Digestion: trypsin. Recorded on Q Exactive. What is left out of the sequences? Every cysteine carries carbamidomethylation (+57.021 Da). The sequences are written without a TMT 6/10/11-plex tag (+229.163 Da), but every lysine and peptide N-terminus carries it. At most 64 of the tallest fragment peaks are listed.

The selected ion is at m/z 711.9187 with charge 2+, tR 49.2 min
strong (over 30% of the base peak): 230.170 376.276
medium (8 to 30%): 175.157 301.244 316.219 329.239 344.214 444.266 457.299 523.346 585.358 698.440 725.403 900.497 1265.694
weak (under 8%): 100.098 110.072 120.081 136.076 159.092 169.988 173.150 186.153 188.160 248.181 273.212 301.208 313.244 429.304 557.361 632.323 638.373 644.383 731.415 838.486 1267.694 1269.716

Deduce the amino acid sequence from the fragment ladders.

The precursor, m/z 711.9187 with charge state 2+, has neutral mass 1421.823 Da.

y-ion series, C-terminus onward, starting at 19.018 (water plus a proton):
y1 376.276: +357.258 = K(+229.16)
y2 523.346: +147.070 = F
y3 638.373: +115.027 = D
y4 725.403: +87.030 = S
y5 838.486: +113.083 = L/I
Last y -> MH+ (whole peptide): 584.34 = a gap that this step does not resolve

Start at 1.007 (a proton) and follow the b series from the N-terminus:
b1 344.214: +343.207 = N with the terminal +229.16
b2 457.299: +113.085 = L/I
b3 585.358: +128.059 = Q
b4 698.440: +113.082 = L/I
b6 900.497: +202.057 = maybe D + S; order not shown
Difference between MH+ less water and the last b ion: 504.32 = maybe F + K(+229.16); order not shown

The assignment is NIQLSDFK, and calculation gives its mass as 1421.828 Da. Caveat: nothing in these steps tells L from I.

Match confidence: 99%
Assigned peaks:
mz,ion
120.081,imm F
230.170,tag ion
316.219,a(1)
344.214,b(1)
376.276,y(1)
429.304,a(2)
457.299,b(2)
523.346,y(2)
557.361,a(3)
585.358,b(3)
638.373,y(3)
698.440,b(4)
725.403,y(4)
838.486,y(5)
900.497,b(6)